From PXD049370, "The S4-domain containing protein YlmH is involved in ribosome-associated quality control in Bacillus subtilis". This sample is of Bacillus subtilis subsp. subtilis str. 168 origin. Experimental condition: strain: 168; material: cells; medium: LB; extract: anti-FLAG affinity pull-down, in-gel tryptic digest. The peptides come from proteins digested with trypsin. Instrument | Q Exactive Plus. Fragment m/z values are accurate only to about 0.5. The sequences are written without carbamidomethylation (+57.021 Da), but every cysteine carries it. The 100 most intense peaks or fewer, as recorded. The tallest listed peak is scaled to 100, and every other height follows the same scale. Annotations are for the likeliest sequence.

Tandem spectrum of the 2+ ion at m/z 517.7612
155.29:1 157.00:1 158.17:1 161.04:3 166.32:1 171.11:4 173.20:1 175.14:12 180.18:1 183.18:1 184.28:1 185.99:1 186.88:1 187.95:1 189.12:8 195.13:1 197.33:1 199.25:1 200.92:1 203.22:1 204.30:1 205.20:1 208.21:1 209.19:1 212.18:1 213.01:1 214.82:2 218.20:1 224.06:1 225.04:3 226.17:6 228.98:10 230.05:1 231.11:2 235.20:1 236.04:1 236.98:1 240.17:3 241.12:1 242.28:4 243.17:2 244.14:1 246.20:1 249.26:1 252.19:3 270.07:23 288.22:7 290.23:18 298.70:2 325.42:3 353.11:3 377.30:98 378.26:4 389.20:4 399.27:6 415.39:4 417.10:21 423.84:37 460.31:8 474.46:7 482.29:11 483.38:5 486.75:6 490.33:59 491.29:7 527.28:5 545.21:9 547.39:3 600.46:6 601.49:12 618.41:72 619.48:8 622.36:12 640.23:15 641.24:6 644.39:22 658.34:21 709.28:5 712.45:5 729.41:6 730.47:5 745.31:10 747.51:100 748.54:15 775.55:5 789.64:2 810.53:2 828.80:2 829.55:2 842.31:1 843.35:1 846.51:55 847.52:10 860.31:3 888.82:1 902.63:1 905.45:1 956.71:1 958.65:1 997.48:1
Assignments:
  175.14 y1 +R
  290.23 y2 +D
  377.30 y3 +S
  490.33 y4 +L
  618.41 y5 +Q
  747.51 y6 +E
  846.51 y7 +V
  423.84 y7++
  474.46 y8++ +T
  189.12 b2 +ST
  288.22 b3 +V
  417.10 b4 +E
  545.21 b5 +Q
  658.34 b6 +L
  745.31 b7 +S
  860.31 b8 +D
  729.41 y6-H2O
  829.55 y7-NH3
  171.11 b2-H2O
  270.07 b3-H2O
  399.27 b4-H2O
  527.28 b5-H2O
  389.20 a4
  378.26 y3 M+1
  491.29 y4 M+1
  619.48 y5 M+1
  748.54 y6 M+1
  847.52 y7 M+1
Match: STVEQLSDR (secure)
Formula: C41H71N13O18 | Theoretical neutral mass: 1033.5040 Da | Error: +3.7 ppm | Explained intensity: 75% | Cleavages seen: 8 of 8 | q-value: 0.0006 | Protein match: Methyl-accepting chemotaxis protein McpB (mcpB, P39215) | Residues: 591-599 | Order not fixed by the main ion series: none